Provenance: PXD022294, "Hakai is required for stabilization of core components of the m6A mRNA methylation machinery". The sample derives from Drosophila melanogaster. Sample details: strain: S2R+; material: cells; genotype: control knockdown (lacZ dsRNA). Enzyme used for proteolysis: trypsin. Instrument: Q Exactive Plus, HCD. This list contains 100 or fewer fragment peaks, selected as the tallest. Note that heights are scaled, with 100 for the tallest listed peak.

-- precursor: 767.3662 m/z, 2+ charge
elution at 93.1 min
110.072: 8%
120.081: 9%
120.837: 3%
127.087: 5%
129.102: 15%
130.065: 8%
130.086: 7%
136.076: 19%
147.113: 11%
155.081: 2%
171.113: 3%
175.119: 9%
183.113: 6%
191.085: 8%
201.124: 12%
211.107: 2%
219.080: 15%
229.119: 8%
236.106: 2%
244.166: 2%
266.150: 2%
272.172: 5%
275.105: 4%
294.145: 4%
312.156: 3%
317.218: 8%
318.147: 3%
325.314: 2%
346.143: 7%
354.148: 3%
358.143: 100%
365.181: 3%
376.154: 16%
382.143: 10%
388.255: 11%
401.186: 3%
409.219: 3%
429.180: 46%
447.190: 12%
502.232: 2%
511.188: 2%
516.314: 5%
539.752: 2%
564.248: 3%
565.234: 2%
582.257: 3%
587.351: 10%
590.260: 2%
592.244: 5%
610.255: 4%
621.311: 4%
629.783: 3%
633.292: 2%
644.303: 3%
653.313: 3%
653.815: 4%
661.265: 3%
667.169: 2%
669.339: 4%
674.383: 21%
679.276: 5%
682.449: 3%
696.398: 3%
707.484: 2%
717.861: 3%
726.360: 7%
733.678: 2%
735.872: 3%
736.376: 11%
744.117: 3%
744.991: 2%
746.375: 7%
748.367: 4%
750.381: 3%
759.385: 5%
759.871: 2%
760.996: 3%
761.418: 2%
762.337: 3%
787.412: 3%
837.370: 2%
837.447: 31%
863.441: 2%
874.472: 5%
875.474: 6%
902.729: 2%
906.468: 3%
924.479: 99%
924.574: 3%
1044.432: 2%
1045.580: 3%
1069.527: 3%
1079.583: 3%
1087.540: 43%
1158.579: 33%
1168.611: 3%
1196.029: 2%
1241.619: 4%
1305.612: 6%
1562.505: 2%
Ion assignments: [(147.11, "y1 +K"), (317.22, "y3 +GI"), (388.26, "y4 +A"), (516.31, "y5 +Q"), (587.35, "y6 +A"), (674.38, "y7 +S"), (837.45, "y8 +Y"), (924.48, "y9 +S"), (1087.54, "y10 +Y"), (1158.58, "y11 +A"), (1305.61, "y12 +M(ox)"), (653.31, "y12++"), (229.12, "b2 +EV"), (376.15, "b3 +M(ox)"), (447.19, "b4 +A"), (610.26, "b5 +Y"), (129.10, "y1-H2O"), (130.09, "y1-NH3"), (906.47, "y9-H2O"), (1069.53, "y10-H2O"), (1241.62, "y12-CH4SO"), (621.31, "y12-CH4SO++"), (644.30, "y12-H2O++"), (211.11, "b2-H2O"), (312.16, "b3-CH4SO"), (358.14, "b3-H2O"), (429.18, "b4-H2O"), (592.24, "b5-H2O"), (633.29, "b6-CH4SO"), (679.28, "b6-H2O"), (201.12, "a2"), (582.26, "a5"), (171.11, "internal-GI"), (191.09, "internal-M(ox)A-CO"), (219.08, "internal-M(ox)A"), (318.15, "internal-VM(ox)A"), (382.14, "internal-M(ox)AY"), (136.08, "Imm-Y"), (653.82, "y12++ iso1")]
Top hit: EVM(ox)AYSYSAQAGIK, almost certain
Modifications: oxidation on M3 | Elemental formula: C67H104N16O23S | Calculated mass: 1532.7181 Da | Mass error: -0.2 ppm | Backbone bonds with an ion: 11 of 13 | Source protein: Replication factor C subunit 1 (Gnf1, P35600) | Precursor neutral mass: 1532.718 Da | Residues the ladder does not order: E1-V2, G12-I13